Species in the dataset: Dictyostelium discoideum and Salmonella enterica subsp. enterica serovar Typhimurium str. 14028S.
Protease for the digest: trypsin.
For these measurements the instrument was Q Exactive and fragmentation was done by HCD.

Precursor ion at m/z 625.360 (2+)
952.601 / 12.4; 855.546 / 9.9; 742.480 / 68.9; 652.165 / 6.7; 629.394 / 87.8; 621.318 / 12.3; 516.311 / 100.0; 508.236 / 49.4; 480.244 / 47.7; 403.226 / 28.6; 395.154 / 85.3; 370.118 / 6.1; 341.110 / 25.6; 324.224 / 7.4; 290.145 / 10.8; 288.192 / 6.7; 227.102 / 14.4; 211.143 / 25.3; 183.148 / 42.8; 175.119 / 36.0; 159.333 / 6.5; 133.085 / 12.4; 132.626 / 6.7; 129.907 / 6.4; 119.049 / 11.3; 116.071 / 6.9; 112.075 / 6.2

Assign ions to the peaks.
{"y4": 516.31, "y5": 629.39, "b4": 395.15, "y6": 742.48, "b5": 508.24, "a5": 480.24, "internal PL-CO": 183.15, "y1": 175.12, "y3": 403.23, "internal PL": 211.14, "internal EP": 227.10, "y8": 952.60, "b6": 621.32, "y2": 290.15, "internal PLL": 324.22}

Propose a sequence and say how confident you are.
{"[-17.0265]-QGEPLLLILDR": "99%"}

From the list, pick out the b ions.
b4, b5 and b6.

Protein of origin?
Vacuolar protein sorting-associated protein 45 (vps45, Q54GE3, Dictyostelium discoideum), residues 211 to 221.

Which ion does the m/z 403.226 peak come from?
m/z 403.226 corresponds to y3, i.e. the last 3 residues (LDR), charge 1+.